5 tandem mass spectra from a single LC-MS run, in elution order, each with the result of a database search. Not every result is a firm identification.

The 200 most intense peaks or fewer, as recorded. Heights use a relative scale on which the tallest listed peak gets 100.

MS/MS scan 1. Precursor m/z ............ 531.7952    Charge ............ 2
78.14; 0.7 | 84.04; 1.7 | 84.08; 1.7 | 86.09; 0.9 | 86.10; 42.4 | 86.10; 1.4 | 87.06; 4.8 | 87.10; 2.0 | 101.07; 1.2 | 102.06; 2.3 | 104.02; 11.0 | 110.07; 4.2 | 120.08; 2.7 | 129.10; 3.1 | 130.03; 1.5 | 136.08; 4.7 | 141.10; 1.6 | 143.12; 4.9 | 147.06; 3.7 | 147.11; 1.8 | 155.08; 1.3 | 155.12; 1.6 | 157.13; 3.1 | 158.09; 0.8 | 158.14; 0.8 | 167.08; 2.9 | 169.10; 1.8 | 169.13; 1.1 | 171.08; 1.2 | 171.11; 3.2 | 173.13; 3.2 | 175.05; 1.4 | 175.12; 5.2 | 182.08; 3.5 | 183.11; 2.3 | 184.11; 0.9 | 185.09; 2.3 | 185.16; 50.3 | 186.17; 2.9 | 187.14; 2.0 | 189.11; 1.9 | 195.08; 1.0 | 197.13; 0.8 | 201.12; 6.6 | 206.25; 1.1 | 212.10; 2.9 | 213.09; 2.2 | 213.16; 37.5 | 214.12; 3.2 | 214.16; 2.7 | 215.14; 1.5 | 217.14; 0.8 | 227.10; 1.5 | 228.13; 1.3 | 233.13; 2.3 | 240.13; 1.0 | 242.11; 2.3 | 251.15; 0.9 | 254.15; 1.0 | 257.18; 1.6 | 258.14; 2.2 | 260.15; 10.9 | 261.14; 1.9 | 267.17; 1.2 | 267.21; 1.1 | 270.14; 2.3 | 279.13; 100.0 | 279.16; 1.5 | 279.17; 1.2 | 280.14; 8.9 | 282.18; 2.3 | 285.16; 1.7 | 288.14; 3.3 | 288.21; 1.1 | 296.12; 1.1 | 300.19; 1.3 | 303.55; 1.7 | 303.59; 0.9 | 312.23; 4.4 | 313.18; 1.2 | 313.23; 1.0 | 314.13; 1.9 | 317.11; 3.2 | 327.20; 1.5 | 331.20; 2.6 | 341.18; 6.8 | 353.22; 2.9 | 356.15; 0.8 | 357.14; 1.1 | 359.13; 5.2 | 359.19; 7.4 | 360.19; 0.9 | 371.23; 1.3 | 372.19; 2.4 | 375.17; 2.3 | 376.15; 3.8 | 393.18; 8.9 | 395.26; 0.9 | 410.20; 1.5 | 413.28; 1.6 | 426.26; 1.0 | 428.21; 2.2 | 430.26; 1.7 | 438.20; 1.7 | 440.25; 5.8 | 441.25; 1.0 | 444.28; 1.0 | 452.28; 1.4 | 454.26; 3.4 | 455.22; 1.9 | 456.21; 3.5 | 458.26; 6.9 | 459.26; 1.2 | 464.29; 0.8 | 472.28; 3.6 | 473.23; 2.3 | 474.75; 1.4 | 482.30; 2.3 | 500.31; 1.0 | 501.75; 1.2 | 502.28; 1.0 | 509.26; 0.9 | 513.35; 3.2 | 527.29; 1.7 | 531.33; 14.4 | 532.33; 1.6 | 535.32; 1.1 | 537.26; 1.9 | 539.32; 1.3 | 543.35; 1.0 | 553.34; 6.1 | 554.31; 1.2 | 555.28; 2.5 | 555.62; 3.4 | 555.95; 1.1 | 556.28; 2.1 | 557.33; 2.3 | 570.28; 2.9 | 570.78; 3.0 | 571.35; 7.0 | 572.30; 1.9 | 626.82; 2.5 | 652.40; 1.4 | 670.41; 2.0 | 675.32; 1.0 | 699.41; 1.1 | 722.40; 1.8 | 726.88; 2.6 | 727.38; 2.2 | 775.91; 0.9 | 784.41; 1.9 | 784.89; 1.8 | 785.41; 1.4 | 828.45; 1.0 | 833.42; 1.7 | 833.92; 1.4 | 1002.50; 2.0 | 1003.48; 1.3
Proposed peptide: none found

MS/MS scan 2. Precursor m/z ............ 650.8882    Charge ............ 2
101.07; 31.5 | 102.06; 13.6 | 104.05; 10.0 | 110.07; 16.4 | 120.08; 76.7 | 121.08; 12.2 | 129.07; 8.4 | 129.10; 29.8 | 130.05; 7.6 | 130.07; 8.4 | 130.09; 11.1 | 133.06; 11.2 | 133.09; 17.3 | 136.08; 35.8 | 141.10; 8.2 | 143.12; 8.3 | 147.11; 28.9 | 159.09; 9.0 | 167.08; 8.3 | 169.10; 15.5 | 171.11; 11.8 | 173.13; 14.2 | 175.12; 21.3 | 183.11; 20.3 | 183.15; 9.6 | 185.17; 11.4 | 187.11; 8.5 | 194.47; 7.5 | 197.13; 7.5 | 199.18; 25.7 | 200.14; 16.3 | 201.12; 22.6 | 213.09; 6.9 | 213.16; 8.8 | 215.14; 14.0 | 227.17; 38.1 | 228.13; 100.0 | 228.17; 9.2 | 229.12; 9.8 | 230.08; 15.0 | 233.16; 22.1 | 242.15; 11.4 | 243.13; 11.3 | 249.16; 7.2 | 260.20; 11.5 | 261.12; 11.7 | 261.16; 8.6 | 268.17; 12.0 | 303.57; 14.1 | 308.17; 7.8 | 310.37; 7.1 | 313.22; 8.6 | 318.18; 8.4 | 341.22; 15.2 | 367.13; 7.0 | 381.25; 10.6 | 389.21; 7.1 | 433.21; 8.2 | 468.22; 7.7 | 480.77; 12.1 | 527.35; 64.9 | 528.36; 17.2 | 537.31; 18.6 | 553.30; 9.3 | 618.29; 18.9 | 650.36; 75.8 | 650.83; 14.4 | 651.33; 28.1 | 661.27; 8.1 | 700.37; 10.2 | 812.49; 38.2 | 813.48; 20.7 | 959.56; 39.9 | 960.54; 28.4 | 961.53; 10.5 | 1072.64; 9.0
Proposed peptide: no reliable match
Some peaks fit a peptide that may have been co-isolated: GAVLFGLDPAVIK (2+, m/z 650.39): b2 at 129.07, y1 at 147.11, b3 at 228.13, y2 at 260.20, b4 at 341.22, y5 at 527.35, y8 at 812.49, y9 at 959.56, y10 at 1072.64

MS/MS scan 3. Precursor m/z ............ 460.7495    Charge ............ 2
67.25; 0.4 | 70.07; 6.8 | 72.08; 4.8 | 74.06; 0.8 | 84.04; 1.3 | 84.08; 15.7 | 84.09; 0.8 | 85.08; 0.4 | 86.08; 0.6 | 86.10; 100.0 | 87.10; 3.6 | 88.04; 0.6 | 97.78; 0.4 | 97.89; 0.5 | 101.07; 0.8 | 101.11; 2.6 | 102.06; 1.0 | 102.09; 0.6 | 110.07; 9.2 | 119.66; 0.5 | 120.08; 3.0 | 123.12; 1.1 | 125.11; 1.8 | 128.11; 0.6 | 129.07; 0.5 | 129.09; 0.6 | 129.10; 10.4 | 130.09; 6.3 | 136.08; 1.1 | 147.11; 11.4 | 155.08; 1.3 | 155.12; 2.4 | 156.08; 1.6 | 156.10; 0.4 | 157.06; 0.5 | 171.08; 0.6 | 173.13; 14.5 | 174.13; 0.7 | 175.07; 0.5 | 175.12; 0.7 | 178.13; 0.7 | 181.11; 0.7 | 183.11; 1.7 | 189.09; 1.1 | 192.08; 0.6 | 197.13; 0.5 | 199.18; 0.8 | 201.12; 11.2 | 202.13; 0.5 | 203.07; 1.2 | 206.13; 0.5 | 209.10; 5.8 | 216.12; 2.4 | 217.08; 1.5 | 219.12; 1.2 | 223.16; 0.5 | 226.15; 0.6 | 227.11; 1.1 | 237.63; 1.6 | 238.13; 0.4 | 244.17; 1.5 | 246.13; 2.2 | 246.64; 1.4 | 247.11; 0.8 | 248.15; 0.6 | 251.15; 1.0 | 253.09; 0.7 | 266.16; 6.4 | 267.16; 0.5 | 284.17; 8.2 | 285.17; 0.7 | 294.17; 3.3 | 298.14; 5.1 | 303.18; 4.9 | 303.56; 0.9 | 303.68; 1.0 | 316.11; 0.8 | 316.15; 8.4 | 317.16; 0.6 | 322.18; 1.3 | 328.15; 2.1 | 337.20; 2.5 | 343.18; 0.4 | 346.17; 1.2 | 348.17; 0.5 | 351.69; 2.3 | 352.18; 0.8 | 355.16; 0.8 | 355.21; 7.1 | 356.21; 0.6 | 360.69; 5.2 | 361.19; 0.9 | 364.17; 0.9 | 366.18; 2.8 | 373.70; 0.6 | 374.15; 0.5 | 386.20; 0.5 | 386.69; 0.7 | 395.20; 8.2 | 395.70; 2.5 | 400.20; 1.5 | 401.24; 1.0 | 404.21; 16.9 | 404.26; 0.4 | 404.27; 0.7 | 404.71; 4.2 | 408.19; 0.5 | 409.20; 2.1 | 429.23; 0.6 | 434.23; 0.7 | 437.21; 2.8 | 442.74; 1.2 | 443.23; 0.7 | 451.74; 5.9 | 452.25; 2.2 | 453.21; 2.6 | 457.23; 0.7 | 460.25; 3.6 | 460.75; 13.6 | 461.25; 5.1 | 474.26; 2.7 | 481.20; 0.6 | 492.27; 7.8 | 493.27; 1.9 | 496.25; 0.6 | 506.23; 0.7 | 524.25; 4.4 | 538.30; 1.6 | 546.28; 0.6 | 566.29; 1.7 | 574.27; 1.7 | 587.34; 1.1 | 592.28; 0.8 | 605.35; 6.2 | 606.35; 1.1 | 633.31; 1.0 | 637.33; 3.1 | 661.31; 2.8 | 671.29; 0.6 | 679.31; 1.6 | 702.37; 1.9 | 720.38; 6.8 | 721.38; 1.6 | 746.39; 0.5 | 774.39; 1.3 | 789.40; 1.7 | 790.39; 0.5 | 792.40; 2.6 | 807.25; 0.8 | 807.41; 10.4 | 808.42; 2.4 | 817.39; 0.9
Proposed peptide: no peptide assigned

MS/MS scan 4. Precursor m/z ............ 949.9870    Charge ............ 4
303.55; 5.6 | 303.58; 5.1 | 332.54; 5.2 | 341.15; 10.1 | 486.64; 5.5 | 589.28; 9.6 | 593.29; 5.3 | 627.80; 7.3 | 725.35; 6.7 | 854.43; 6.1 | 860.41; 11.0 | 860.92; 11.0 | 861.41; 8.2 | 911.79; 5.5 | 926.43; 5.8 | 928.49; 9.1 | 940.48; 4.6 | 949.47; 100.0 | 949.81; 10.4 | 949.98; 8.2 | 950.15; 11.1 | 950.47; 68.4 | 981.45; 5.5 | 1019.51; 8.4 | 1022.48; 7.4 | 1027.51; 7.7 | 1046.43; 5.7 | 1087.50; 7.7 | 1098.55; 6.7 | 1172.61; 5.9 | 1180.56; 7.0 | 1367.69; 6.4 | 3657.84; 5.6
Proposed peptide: unidentified

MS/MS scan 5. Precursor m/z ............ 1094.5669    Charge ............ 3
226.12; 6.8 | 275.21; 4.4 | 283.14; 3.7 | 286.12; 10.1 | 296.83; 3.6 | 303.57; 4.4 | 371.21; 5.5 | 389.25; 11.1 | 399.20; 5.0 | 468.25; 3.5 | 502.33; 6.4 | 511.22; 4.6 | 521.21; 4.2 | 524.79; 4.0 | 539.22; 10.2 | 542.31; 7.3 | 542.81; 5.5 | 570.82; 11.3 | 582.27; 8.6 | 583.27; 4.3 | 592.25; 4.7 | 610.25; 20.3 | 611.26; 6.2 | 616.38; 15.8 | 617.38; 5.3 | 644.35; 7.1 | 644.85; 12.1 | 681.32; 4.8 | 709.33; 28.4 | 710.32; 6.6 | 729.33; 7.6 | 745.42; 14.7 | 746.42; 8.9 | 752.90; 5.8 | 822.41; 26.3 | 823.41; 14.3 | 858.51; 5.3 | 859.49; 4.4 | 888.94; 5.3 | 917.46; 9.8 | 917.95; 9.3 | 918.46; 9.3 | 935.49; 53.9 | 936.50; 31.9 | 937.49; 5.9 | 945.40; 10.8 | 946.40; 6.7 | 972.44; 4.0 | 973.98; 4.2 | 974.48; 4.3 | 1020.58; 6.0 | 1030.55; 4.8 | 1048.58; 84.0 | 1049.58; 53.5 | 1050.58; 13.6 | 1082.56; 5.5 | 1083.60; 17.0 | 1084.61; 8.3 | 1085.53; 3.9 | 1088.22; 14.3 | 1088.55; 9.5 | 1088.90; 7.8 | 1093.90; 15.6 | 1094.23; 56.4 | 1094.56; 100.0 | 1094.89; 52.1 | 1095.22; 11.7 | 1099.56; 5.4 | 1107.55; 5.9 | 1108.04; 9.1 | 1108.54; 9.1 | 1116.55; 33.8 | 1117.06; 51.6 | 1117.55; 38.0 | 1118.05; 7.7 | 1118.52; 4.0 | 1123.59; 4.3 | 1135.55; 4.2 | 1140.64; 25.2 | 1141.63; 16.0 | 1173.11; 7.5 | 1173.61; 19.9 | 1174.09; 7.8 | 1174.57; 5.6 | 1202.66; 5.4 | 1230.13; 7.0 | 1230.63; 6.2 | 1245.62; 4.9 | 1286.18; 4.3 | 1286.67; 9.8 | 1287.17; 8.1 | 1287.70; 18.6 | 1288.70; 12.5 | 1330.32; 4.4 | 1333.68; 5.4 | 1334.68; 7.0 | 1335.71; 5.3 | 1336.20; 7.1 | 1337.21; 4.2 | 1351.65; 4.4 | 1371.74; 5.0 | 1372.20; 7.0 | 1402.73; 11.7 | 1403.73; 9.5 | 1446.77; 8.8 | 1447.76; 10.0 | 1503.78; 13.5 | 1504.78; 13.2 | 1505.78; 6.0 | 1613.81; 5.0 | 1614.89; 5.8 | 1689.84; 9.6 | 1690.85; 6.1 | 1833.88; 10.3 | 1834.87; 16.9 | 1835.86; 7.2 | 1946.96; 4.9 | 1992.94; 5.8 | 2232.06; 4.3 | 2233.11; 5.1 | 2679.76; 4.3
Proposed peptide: unassigned

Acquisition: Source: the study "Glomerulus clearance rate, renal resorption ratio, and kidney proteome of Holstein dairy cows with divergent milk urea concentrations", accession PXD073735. Sample from Bos taurus. Conditions of this sample: strain: German Holstein; material: kidney cortex and medulla; medium: total mixed ration, 15% crude protein. Proteolysis was carried out with trypsin. Run on Q Exactive HF.